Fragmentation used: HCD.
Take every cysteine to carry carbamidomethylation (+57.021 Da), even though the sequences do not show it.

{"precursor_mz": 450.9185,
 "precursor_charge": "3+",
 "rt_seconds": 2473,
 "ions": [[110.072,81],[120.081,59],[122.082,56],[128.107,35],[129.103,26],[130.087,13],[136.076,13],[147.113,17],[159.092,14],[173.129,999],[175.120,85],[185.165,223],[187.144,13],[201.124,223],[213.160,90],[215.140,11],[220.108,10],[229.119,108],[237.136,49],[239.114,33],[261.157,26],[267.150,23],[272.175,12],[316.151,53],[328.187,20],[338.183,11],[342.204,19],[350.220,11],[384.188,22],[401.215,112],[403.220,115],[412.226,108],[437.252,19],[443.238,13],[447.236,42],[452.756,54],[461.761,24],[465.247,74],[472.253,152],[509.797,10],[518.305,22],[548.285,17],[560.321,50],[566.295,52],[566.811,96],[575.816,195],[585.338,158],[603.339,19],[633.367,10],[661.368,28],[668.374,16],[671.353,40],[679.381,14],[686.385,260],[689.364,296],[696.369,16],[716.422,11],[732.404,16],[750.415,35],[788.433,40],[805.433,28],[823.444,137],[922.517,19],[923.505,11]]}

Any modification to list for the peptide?
The answer is no.

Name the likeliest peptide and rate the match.
SLDLVHTLAPER
Estimated confidence: almost certain

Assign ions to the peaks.
y1 +R = 175.120 | y3 +PE = 401.215 | y4 +A = 472.253 | y5 +L = 585.338 | y6 +T = 686.385 | y7 +H = 823.444 | y7(2+) = 412.226 | y8 +V = 922.517 | y8(2+) = 461.761 | y9(2+) +L = 518.305 | y10(2+) +D = 575.816 | b2 +SL = 201.124 | b3 +D = 316.151 | y3-NH3 = 384.188 | y6-H2O = 668.374 | y7-H2O = 805.433 | y7-H2O(2+) = 403.220 | y8-H2O(2+) = 452.756 | y10-H2O(2+) = 566.811 | a2 = 173.129 | int(LV-CO) = 185.165 | int(TL-CO) = 187.144 | int(LV) = 213.160 | int(TL) = 215.140 | int(LD) = 229.119 | int(VH) = 237.136 | int(HT) = 239.114 | int(DLV) = 328.187 | int(VHT) = 338.183 | int(LDL) = 342.204 | int(LVH) = 350.220 | int(DLVH) = 465.247 | imm(H) = 110.072

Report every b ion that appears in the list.
b2 and b3.

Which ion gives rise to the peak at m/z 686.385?
It is y6 at m/z 686.385: the last 6 residues (TLAPER), charge 1+.

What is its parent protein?
Protein ENTREP3 (ENTREP3, P81408), residues 201 to 212.

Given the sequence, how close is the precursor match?
The deviation from the calculated m/z of 450.9174 is +2.5 ppm.